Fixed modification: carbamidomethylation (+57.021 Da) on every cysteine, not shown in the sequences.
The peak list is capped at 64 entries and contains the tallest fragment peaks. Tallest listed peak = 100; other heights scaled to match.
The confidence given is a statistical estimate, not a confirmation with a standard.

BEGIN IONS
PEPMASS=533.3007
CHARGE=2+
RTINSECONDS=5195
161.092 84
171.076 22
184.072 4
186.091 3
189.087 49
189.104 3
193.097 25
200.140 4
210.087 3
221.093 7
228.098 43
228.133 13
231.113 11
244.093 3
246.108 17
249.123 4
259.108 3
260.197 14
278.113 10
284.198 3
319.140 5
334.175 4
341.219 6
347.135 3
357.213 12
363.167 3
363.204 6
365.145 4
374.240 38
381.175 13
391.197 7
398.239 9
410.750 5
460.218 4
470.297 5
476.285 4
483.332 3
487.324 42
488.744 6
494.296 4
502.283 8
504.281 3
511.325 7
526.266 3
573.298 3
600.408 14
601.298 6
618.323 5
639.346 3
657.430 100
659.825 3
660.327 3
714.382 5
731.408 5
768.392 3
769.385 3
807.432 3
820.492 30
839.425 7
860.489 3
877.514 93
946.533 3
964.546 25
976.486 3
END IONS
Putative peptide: TSGYGIINLK (confident, 99%)
PTMs: none
Chemical formula: C48H80N12O15
Matched intensity: 82%
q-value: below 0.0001
From protein: Outer membrane protein c (oprC, O66812)
Position in protein: 617-626
Interpreted peaks: 260.197 y(2) | 374.240 y(3) | 487.324 y(4) | 600.408 y(5) | 657.430 y(6) | 820.492 y(7) | 410.750 y(7)²⁺ | 877.514 y(8) | 964.546 y(9) | 189.087 b(2) | 246.108 b(3) | 357.213 y(3)-NH3 | 470.297 y(4)-NH3 | 860.489 y(8)-NH3 | 946.533 y(9)-H2O | 171.076 b(2)-H2O | 228.098 b(3)-H2O | 161.092 a(2) | 193.097 int. GY-CO | 200.140 int. IN-CO | 221.093 int. GY | 228.133 int. IN | 278.113 int. GYG | 284.198 int. GII | 334.175 int. YGI | 341.219 int. IIN | 365.145 int. SGYG | 391.197 int. GYGI | 398.239 int. GIIN

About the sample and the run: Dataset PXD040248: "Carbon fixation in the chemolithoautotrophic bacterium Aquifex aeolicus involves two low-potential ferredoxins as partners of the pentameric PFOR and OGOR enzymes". This one is from Aquifex aeolicus. Sample conditions: strain: VF5; material: cells; medium: SME mineral medium with thiosulfate under H2/CO2; time: late exponential phase; extract: total protein extract (5% SDS), S-Trap digestion. The digesting enzyme was trypsin. Instrument used: Q Exactive. Fragmentation used: HCD.